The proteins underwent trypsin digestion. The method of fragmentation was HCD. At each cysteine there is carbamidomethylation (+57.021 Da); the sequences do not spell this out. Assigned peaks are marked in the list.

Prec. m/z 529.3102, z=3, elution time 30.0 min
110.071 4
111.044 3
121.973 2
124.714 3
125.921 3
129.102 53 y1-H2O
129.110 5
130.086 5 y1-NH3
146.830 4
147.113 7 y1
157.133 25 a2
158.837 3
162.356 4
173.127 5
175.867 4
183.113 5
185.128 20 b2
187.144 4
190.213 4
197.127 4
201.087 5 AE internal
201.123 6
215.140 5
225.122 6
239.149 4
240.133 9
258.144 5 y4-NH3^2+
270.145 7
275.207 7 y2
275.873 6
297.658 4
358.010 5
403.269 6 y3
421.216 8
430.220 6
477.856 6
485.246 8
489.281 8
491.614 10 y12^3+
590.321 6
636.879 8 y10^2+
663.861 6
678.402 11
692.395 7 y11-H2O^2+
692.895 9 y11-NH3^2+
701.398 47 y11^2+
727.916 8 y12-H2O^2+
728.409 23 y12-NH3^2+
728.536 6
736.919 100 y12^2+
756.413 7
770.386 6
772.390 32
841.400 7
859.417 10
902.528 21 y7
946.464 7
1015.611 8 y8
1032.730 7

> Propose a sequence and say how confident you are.
IAEEKIKELEQKK, confident